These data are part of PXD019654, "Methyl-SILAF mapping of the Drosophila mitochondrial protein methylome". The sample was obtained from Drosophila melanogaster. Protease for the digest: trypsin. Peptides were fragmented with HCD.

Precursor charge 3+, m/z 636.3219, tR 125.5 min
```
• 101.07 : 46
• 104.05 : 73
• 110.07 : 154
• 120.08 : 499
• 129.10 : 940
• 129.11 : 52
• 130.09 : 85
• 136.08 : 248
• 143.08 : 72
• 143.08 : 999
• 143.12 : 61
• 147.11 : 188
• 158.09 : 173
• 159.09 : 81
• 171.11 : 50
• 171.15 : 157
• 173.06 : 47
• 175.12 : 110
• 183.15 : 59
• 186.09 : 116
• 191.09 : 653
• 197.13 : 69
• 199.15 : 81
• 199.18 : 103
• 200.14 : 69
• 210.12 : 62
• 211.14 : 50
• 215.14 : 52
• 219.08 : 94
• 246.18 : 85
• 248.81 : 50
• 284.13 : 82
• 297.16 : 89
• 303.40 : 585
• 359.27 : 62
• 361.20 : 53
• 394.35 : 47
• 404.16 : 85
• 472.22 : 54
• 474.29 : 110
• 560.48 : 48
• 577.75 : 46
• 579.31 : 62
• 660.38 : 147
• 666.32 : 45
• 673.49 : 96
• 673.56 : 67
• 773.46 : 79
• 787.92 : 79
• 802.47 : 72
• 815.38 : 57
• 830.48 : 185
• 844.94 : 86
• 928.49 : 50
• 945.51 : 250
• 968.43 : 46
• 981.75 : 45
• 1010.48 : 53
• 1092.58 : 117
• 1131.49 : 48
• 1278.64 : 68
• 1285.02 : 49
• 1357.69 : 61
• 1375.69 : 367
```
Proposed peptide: SMNAKPGEFN(deam)GLWDIVK
Match probability: 0.99
Modified residues: deamidation on N10; Theoretical neutral mass: 1905.9295 Da; Precursor mass error: +7.5 ppm; Intensity explained: 51%; Protein: BcDNA.GH02431 (Dic1, Q9Y166); Organism: Drosophila melanogaster; Precursor neutral mass: 1905.944 Da
Annotated peaks:
y(1) +K 147.11
y(2) +V 246.18
y(3) +I 359.27
y(4) +D 474.29
y(5) +W 660.38
y(6) +L 773.46
y(7) +G 830.48
y(8) +N(deam) 945.51
y(9) +F 1092.58
y(11) +GE 1278.64
y(12) +P 1375.69
y(14)++ +AK 787.92
y(15)++ +N 844.94
b(2) +SM 219.08
b(4) +NA 404.16
b(8) 815.38
y(1)-H2O 129.10
y(1)-NH3 130.09
y(12)-H2O 1357.69
a(2) 191.09
PGE internal 284.13
N(deam)GLW internal 472.22
M immonium 104.05
F immonium 120.08
W immonium 159.09